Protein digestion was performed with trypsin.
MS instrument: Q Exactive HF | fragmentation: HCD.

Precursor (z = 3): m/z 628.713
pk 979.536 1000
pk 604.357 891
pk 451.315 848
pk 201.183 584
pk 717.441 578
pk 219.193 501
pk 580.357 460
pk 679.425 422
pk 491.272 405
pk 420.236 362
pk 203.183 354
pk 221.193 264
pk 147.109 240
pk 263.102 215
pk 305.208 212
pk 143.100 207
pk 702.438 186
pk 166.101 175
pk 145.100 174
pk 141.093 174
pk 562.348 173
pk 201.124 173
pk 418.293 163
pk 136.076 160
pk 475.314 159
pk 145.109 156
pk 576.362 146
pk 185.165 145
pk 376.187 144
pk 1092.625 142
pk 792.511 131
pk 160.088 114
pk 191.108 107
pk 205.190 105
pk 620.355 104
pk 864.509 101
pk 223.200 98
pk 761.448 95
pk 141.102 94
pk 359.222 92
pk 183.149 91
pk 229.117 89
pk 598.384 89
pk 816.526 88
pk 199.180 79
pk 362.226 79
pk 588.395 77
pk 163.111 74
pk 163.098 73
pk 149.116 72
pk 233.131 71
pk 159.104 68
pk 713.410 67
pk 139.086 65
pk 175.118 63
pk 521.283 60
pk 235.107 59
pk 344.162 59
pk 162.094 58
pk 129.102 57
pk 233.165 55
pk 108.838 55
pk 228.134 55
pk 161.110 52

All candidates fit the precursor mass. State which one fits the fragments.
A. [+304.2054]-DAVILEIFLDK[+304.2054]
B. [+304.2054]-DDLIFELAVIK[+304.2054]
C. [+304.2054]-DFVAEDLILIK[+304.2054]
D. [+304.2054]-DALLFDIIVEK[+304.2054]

Option D: [+304.2054]-DALLFDIIVEK[+304.2054]. Ion matches (b and y): 5 for A, 4 for B, 2 for C and 11 for D.

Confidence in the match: almost certain
Peak annotations: 451.32 -> y1 | 580.36 -> y2 | 679.43 -> y3 | 792.51 -> y4 | 420.24 -> b1 | 491.27 -> b2 | 604.36 -> b3 | 717.44 -> b4 | 864.51 -> b5 | 979.54 -> b6 | 1092.63 -> b7 | 562.35 -> y2-18 | 576.36 -> a3 | 201.12 -> internal DI-28 | 229.12 -> internal DI | 235.11 -> internal FD-28 | 263.10 -> internal FD | 376.19 -> internal LFD | 305.21 -> cleaved tag